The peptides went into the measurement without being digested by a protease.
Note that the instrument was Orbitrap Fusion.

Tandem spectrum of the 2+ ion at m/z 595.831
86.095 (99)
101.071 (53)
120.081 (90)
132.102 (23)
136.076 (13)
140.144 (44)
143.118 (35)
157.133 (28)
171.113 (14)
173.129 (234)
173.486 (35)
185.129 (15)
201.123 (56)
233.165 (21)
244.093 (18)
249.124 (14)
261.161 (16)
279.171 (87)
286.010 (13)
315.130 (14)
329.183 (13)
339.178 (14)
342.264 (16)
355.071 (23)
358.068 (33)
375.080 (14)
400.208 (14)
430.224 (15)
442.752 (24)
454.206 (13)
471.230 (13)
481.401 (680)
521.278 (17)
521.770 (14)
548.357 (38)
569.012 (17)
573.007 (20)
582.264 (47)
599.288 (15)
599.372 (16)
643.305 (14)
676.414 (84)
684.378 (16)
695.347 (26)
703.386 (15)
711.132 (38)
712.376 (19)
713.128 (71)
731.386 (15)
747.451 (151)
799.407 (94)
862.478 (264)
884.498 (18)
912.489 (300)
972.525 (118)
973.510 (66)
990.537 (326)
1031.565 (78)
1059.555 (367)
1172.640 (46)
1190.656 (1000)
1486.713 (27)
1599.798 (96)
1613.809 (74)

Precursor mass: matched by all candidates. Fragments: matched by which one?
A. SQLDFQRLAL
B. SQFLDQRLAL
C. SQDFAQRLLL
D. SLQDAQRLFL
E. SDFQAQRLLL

D fits best.

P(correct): 0.99
Peaks accounted for: 86.10 immonium L/I | 101.07 immonium Q | 120.08 immonium F | 132.10 y1 | 173.13 a2 | 201.12 b2 | 244.09 internal QD | 261.16 y2-H2O | 279.17 y2 | 315.13 internal QDA | 329.18 b3 | 400.21 b7++ | 471.23 internal DAQR | 521.28 b9-H2O++ | 521.77 b9-NH3++ | 548.36 y4 | 643.31 b6 | 676.41 y5 | 747.45 y6 | 799.41 b7 | 862.48 y7 | 884.50 a8 | 912.49 b8 | 972.53 y8-H2O | 973.51 y8-NH3 | 990.54 y8 | 1031.57 a9 | 1059.56 b9 | 1190.66 precursor